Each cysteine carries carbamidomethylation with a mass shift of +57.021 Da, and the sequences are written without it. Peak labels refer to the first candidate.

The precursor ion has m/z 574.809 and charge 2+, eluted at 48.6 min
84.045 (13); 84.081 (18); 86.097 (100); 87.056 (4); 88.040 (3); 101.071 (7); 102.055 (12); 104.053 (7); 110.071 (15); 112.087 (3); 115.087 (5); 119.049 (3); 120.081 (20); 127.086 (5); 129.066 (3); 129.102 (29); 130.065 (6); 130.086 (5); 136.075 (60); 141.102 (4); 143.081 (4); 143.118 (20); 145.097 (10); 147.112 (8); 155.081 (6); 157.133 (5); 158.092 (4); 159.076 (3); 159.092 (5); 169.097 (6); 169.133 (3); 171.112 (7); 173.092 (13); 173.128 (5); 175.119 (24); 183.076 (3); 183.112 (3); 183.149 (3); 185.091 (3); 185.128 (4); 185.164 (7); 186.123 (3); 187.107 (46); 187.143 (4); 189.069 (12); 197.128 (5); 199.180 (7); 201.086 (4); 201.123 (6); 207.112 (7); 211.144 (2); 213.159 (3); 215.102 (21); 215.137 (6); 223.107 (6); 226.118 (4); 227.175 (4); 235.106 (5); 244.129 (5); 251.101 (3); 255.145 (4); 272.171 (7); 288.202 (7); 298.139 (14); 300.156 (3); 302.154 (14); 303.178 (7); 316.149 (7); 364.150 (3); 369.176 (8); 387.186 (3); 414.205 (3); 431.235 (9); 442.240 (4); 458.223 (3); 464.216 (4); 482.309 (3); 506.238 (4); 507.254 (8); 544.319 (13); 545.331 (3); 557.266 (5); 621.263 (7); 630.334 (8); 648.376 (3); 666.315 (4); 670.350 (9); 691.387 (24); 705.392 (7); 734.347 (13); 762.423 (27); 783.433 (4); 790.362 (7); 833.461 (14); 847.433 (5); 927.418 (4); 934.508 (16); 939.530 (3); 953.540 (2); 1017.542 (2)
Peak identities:
175.119	y(1)
303.178	y(3)
431.235	y(4)
544.319	y(5)
691.387	y(6)
762.423	y(7)
833.461	y(8)
934.508	y(9)
215.102	b(2)
316.149	b(3)
387.186	b(4)
458.223	b(5)
158.092	y(1)-NH3
414.205	y(4)-NH3
298.139	b(3)-H2O
369.176	b(4)-H2O
88.040	a(1)
187.107	a(2)
226.118	internal-TAA-H2O
244.129	internal-TAA
84.045	Q-NH3 immonium
86.097	L/I immonium
101.071	Q immonium
112.087	R-NH3 immonium
120.081	F immonium
Potential peptides:
* DVTAAFIQGAR [near certain]
Modifications: none | Chemical formula: C50H81N15O16 | Monoisotopic mass: 1147.5986 Da | Share of listed intensity explained: 44% | Cleavages seen: 8 of 10 | Order not fixed by the main ion series: D1-V2, G9-A10

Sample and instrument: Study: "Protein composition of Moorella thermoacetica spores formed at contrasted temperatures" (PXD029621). Sampled organism(s): Moorella thermoacetica ATCC 39073. Experimental condition: strain: ATCC 39073; material: spores; treatment: sporulation at 55 °C; medium: meat liver agar; extract: total spore protein extract. The proteins underwent trypsin digestion. Fragmentation was carried out by HCD, with Exactive Plus as the instrument.